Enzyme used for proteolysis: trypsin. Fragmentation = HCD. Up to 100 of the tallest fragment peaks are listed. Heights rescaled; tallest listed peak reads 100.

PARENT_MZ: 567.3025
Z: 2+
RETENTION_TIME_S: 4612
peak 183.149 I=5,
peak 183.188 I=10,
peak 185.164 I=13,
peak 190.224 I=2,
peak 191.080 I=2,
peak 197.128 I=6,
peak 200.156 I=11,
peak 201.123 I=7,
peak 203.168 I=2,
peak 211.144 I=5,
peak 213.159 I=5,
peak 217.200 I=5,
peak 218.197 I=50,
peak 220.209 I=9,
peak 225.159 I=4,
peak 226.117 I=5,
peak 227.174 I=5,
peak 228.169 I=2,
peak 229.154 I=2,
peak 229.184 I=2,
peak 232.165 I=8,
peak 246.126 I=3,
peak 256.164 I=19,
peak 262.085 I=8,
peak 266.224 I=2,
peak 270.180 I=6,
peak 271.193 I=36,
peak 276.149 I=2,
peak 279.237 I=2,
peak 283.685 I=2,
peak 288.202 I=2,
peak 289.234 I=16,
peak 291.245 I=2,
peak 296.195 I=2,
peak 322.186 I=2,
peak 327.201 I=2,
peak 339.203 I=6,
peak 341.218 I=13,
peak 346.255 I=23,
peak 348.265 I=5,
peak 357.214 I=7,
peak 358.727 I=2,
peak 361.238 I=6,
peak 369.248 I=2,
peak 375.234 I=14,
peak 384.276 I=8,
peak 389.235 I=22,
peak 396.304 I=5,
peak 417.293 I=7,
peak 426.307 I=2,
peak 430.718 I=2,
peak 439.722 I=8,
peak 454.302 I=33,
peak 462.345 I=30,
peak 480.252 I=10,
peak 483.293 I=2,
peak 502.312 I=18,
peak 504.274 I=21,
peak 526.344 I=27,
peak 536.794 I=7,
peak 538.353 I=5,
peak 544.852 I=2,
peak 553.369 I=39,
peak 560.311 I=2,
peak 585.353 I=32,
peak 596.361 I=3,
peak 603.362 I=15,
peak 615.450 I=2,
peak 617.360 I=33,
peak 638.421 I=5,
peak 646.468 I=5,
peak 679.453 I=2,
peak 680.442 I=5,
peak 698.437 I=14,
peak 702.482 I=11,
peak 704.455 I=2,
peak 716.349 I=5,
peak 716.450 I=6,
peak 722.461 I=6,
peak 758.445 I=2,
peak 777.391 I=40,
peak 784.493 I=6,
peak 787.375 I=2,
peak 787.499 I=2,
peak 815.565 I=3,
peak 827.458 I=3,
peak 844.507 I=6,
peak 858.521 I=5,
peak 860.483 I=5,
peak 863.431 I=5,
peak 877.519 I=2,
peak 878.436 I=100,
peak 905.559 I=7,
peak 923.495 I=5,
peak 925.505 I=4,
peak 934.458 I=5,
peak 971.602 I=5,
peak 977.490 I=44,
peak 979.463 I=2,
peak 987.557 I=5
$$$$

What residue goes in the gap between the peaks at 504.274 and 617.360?
gap=113.086; residue=leucine or isoleucine (L/I); residue mass=113.084

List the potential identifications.
(+43.01)-LVTC(+57.02)LESLR
Probability: 99%
Close rivals: none close

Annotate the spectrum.
y7+: 878.436
y6+: 777.391
y5+: 617.360
y4+: 504.274
b2+: 256.164
y3+: 375.234
y8-H2O++: 480.252
y7++: 439.722
b3+: 357.214
b3-H2O+: 339.203
a2+: 228.169
y7-H2O++: 430.718
y2+: 288.202